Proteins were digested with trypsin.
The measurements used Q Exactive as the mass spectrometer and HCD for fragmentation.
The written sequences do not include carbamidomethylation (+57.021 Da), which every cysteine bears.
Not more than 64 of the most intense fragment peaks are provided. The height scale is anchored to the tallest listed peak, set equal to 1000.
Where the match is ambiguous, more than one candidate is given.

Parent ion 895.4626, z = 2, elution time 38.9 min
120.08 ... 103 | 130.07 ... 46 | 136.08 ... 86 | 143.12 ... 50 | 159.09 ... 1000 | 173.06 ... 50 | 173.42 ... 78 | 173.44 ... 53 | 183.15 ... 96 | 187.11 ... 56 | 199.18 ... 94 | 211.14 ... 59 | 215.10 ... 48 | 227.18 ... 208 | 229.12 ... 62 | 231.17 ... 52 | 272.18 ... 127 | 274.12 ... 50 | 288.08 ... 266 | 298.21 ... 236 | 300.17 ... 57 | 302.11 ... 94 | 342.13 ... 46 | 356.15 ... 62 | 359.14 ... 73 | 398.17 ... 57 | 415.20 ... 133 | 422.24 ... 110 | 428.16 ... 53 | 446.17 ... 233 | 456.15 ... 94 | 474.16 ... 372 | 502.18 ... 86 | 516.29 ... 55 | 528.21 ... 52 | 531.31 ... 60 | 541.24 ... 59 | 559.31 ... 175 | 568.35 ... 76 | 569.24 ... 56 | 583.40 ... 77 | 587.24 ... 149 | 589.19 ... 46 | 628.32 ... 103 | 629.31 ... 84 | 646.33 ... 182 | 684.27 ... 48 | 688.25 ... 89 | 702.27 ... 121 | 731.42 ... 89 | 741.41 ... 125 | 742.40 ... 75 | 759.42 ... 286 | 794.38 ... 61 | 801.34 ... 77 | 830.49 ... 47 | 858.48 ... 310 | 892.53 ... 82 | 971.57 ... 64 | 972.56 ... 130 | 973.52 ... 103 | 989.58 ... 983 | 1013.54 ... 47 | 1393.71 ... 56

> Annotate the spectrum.
y2 +VI (231.17) | y5 +HSI (568.35) | y8 +PLN (892.53) | y9 +P (989.58) | b2 +DG (173.06) | b3 +D (288.08) | b4 +W (474.16) | b5 +I (587.24) | b6 +D (702.27) | b7 +V (801.34) | y9-H2O (971.57) | y9-NH3 (972.56) | b4-H2O (456.15) | b5-H2O (569.24) | b6-H2O (684.27) | a4 (446.17) | PL-CO internal (183.15) | DV-CO internal (187.11) | PL internal (211.14) | DV internal (215.10) | ID internal (229.12) | WI-CO internal (272.18) | DW-CO internal (274.12) | WI internal (300.17) | DW internal (302.11) | GDW internal (359.14) | DWI internal (415.20) | PPLN internal (422.24) | PPLNHS internal (646.33) | imm(W) (159.09)

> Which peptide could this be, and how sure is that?
DGDWIDVPPLNHSIVI
Confidence: very strong

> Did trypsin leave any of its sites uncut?
No, none.

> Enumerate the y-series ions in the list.
y2, y5, y8 and y9.